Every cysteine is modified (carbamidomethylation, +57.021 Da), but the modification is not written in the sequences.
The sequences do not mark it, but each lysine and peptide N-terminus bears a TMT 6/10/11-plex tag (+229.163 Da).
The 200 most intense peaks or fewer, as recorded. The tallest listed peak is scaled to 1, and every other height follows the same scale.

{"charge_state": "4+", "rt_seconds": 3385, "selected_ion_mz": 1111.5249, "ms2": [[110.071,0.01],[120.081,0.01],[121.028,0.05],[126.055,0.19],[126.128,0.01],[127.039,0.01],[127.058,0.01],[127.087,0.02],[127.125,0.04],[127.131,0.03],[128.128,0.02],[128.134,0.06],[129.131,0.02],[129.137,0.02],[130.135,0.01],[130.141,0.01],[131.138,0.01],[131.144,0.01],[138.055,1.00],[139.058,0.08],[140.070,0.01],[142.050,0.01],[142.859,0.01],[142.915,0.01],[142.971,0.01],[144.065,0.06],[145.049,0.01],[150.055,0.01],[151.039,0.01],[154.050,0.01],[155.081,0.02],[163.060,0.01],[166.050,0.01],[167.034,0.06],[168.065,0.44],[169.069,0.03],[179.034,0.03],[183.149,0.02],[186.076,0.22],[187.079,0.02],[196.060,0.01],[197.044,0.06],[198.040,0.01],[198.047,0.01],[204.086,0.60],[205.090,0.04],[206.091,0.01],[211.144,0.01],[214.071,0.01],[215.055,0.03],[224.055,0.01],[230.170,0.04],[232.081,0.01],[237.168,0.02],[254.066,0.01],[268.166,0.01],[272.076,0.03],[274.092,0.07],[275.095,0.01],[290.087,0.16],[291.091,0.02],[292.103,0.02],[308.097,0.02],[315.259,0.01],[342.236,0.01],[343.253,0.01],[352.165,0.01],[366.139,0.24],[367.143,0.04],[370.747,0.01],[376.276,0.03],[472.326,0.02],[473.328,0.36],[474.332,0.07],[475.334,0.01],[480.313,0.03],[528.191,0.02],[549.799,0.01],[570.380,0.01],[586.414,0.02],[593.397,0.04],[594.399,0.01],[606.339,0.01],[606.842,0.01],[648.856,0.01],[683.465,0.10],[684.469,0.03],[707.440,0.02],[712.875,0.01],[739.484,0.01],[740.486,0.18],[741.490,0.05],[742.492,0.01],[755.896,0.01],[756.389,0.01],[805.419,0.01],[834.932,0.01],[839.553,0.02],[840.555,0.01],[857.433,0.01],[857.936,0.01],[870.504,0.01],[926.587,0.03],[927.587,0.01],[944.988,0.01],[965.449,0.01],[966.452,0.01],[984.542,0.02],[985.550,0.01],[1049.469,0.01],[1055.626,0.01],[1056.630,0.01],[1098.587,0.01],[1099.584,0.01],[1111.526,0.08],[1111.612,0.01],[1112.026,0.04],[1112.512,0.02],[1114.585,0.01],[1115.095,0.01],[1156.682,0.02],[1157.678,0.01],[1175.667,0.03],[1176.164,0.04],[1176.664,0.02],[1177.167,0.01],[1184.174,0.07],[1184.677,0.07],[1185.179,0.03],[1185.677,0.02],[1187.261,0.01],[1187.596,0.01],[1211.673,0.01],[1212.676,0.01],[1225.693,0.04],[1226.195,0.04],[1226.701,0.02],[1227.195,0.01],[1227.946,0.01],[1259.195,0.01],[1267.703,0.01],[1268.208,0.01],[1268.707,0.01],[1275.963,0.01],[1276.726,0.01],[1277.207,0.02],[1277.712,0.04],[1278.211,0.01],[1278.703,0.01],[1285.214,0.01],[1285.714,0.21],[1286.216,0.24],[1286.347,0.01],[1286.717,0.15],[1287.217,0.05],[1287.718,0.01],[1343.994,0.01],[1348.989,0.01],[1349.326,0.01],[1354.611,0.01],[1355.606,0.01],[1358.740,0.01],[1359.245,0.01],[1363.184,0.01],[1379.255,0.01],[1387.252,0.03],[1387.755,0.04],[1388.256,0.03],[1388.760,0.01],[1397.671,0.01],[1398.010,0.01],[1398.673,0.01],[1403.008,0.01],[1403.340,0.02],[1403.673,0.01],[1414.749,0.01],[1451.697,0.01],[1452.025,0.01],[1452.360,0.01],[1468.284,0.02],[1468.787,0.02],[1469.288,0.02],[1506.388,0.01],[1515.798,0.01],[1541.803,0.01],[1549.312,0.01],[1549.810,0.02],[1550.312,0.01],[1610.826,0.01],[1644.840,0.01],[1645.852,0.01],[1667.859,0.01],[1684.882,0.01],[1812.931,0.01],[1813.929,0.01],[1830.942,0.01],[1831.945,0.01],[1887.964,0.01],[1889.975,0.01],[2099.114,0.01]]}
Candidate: LHINYNNLTESVGPLPK with an N-glycan of about 2076 Da, composition not settled, 90%
Neutral mass: 4442.070 Da
Fragment ions:
mz,ion
376.276,y1
473.328,y2
237.168,y2²⁺
586.414,y3
683.465,y4
740.486,y5
839.553,y6
926.587,y7
1055.626,y8
1156.682,y9
343.253,b1
480.313,b2
593.397,b3
707.440,b4
870.504,b5
984.542,b6
1098.587,b7
1211.673,b8
606.339,b8²⁺
138.055,HexNAc fragment
144.065,HexNAc fragment
168.065,HexNAc-2H2O
186.076,HexNAc-H2O
204.086,HexNAc
274.092,NeuAc-H2O
292.103,NeuAc
366.139,HexHexNAc
528.191,Hex2HexNAc
1184.174,Y0²⁺
1285.714,Y1²⁺
1387.252,Y2²⁺
1468.284,Y3²⁺
1549.312,Y4²⁺
1111.526,prec⁴⁺
127.087,internal GP-CO
155.081,internal GP
183.149,internal PL-CO
211.144,internal PL
268.166,internal GPL
230.170,intact tag
126.128,reporter ion
127.125,reporter ion
127.131,reporter ion
128.128,reporter ion
128.134,reporter ion
129.131,reporter ion
129.137,reporter ion
130.135,reporter ion
130.141,reporter ion
131.138,reporter ion
131.144,reporter ion
139.058,HexNAc fragment+i
169.069,HexNAc-2H2O+i
187.079,HexNAc-H2O+i
205.090,HexNAc+i
206.091,HexNAc+2i
275.095,NeuAc-H2O+i
367.143,HexHexNAc+i
474.332,y2+i
475.334,y2+2i
594.399,b3+i
606.842,b8²⁺+i
684.469,y4+i
741.490,y5+i
742.492,y5+2i
840.555,y6+i
927.587,y7+i
985.550,b6+i
1056.630,y8+i
1099.584,b7+i
1157.678,y9+i
1184.677,Y0²⁺+i
1185.179,Y0²⁺+2i
1185.677,Y0²⁺+3i
1212.676,b8+i
1286.216,Y1²⁺+i
1286.717,Y1²⁺+2i
1287.217,Y1²⁺+3i
1387.755,Y2²⁺+i
1388.256,Y2²⁺+2i
1388.760,Y2²⁺+3i
1468.787,Y3²⁺+i
1469.288,Y3²⁺+2i
1549.810,Y4²⁺+i
1550.312,Y4²⁺+2i

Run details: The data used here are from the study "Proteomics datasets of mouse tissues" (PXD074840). In terms of species, the sample is from Mus musculus. Sample conditions: strain: C57BL/6N; sex: male and female mixed in TMT set. The proteins were cleaved with trypsin. Acquired on Orbitrap Exploris 240 with HCD.